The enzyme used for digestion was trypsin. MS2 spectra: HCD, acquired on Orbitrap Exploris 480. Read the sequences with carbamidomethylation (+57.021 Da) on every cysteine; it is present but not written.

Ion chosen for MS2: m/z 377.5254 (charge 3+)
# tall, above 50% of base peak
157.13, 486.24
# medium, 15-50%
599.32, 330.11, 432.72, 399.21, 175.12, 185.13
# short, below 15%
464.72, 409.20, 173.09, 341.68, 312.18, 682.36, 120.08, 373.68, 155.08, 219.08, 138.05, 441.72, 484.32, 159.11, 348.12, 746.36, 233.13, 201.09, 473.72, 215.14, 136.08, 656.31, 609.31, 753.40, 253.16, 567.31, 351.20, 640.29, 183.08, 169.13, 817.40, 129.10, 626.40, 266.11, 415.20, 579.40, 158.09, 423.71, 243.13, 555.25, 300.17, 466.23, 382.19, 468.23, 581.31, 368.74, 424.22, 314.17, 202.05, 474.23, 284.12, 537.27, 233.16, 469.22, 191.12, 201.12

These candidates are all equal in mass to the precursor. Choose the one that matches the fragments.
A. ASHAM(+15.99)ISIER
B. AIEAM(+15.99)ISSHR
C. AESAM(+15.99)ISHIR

Best fit: B
The number of matched b and y ions is 1 for A, 13 for B and 2 for C.

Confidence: 99%
Labelled peaks:
157.13 a2
158.09 y1-NH3
173.09 int. EA-CO
175.12 y1
183.08 int. EA-H2O
185.13 b2
201.09 int. EA
201.12 int. IS
215.14 int. IE-CO
219.08 int. AM(+15.99)
243.13 int. IE
300.17 y5++
312.18 y2
314.17 b3
330.11 int. EAM(+15.99)-H2O
341.68 y6-CH4SO++
348.12 int. EAM(+15.99)
373.68 y6++
382.19 y3-NH3
399.21 y3
409.20 y7++
441.72 y8-CH4SO++
464.72 y8-H2O++
468.23 y4-H2O
469.22 y4-NH3
473.72 y8++
486.24 y4
581.31 y5-H2O
599.32 y5
682.36 y6-CH4SO
746.36 y6
753.40 y7-CH4SO
817.40 y7